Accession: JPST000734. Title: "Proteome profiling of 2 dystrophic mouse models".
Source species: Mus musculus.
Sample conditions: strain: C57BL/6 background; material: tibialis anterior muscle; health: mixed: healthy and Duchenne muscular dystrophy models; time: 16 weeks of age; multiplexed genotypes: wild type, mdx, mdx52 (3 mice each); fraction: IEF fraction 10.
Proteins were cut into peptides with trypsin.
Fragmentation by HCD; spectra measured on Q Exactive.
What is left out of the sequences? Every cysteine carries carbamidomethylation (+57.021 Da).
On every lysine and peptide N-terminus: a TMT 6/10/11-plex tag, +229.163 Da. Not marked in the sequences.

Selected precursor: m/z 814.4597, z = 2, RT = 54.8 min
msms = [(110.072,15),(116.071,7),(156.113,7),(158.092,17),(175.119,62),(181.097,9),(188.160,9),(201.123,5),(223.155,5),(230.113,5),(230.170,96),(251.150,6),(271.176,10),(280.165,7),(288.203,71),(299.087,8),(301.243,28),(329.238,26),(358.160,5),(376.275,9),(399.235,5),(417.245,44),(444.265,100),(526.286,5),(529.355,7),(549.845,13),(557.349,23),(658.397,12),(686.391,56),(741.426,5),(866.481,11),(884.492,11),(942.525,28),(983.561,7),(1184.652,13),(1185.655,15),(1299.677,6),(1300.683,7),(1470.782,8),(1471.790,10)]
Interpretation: VDLEPTVIDEIR
Estimated confidence: confident
Other possibilities: n/a
Mods: only the fixed ones; Molecular formula: C69[13C]4H123N16[15N]O24; Monoisotopic mass: 1626.9031 Da; Error: +1.0 ppm; Share of listed intensity explained: 84%; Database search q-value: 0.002; Protein: Tubulin alpha-4A chain (Tuba4a, P68368); Residues: 68-79; Residues the ladder does not order: P5-T6, I8-D9
Assignments: y1 175.119, y2 288.203, y3 417.245, y8 942.525, y10 1184.652, y11 1299.677, b1 329.238, b2 444.265, b3 557.349, b4 686.391, b6 884.492, b7 983.561, y1-NH3 158.092, y2-NH3 271.176, y3-H2O 399.235, b6-H2O 866.481, a1 301.243, a3 529.355, a4 658.397, int(TV) 201.123, int(DLE) 358.160, int(PTVID) 526.286, intact tag 230.170, y10 isotope 1185.655, y11 isotope 1300.683